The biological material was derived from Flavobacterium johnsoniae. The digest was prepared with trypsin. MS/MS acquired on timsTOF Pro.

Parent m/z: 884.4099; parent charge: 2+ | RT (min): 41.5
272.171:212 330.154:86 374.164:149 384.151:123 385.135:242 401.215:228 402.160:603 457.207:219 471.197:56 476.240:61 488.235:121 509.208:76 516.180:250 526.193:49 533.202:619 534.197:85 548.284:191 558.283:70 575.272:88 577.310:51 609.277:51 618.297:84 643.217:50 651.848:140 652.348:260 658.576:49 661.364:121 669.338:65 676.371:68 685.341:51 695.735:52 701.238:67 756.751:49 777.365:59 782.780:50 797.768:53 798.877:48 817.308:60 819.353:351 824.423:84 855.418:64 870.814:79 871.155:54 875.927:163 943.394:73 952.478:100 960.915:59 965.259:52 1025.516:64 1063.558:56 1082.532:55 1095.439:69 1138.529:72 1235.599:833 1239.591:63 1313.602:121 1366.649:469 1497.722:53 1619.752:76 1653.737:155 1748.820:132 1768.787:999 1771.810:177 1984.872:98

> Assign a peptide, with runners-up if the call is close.
NTGEMPDAQYLFEPR
Est. probability: 99%
Not ruled out: none in contention

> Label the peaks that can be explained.
1235.599 = y10, 533.202 = b5, 402.160 = b4, 1366.649 = y11, 516.180 = b5-NH3, 385.135 = b4-NH3, 401.215 = y3, 272.171 = y2, 548.284 = y4, 1653.737 = y14, 374.164 = a4, 384.151 = b4-H2O, 661.364 = y5, 952.478 = y7, 824.423 = y6, 618.297 = y10++

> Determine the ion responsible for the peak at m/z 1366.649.
That's y11 at m/z 1366.649, in other words the last 11 residues (MPDAQYLFEPR), charge 1+.

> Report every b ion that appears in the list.
b4 and b5.

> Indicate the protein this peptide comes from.
TonB-dependent transporter Oar-like beta-barrel domain-containing protein (Fjoh_3841, A5FD66), residues 632 to 646.

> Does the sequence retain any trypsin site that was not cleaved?
It has none.